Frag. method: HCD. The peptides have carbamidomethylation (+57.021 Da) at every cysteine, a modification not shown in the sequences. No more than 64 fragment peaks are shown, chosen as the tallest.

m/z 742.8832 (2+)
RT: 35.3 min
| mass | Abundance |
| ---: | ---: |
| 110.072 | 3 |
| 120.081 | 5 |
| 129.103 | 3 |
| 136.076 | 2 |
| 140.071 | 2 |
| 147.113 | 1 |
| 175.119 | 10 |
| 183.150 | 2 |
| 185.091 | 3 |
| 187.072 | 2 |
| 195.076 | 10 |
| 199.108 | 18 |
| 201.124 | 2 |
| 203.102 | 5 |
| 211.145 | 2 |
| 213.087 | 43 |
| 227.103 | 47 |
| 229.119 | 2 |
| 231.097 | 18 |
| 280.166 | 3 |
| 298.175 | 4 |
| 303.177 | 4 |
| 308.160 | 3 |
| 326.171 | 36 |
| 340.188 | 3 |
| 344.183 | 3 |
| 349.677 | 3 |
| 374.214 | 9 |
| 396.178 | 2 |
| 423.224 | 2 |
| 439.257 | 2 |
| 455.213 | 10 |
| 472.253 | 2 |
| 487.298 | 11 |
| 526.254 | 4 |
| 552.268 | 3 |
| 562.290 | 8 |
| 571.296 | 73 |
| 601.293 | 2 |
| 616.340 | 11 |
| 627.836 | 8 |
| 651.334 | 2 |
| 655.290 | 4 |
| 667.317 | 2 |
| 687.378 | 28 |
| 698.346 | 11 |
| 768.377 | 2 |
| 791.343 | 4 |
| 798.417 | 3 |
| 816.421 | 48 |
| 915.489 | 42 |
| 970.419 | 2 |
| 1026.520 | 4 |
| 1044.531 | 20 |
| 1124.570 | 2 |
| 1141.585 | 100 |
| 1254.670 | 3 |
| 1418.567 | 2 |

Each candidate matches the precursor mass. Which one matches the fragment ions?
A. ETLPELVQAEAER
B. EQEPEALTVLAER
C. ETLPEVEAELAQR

C
Counting the matched b and y ions gives 9 for A, 1 for B and 15 for C.

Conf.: 99%
Interpreted peaks:
y1	175.119
internal LP-CO	183.150
internal PE-CO	199.108
internal EV-CO	201.124
a2	203.102
internal LP	211.145
b2-H2O	213.087
internal PE	227.103
internal EV	229.119
b2	231.097
y2	303.177
b3-H2O	326.171
internal LPE	340.188
b3	344.183
y3	374.214
b4-H2O	423.224
internal LPEV	439.257
internal PEVE	455.213
y4	487.298
internal PEVEA	526.254
b5-H2O	552.268
y10-H2O²⁺	562.290
y10²⁺	571.296
y5	616.340
y11²⁺	627.836
b6-H2O	651.334
internal PEVEAE	655.290
y6	687.378
y7-H2O	798.417
y7	816.421
y8	915.489
y9-H2O	1026.520
y9	1044.531
y10	1141.585
y11	1254.670